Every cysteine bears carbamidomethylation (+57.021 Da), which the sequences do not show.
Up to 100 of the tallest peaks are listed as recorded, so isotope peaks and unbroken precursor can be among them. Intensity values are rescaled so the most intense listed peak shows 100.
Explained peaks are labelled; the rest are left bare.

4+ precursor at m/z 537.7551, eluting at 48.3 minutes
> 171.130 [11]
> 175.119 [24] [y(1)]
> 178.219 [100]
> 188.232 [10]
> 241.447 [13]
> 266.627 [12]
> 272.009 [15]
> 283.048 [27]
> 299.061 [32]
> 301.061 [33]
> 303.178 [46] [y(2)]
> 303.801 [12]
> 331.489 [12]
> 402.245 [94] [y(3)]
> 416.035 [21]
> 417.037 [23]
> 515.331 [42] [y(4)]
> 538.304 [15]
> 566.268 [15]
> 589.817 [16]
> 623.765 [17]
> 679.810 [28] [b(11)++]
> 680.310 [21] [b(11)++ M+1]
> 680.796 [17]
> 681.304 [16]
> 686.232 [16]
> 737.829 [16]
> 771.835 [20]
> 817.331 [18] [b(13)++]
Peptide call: LPCTHK(+114.04)GTYADDCLVQR (prob. 0.90)
Elemental formula: C89H142N28O30S2 | Precursor mass error: +1.2 ppm | From protein: rRNA-processing protein FCF1 homolog (FCF1, Q9Y324) | Observed mass: 2146.991 Da | Order not shown by the fragments: L1-D11, D12-C13

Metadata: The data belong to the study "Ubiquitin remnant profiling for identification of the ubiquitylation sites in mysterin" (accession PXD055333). Origin (species): Homo sapiens. The sample: strain: HEK293T; material: cells; genotype: mysterin RING finger and ATPase mutant (H4014N/K2426A/K2775A) overexpression; extract: K-ε-GG ubiquitin remnant peptide enrichment. The peptides result from digestion with trypsin. The spectra come from Orbitrap Fusion Lumos, and fragmentation was by HCD.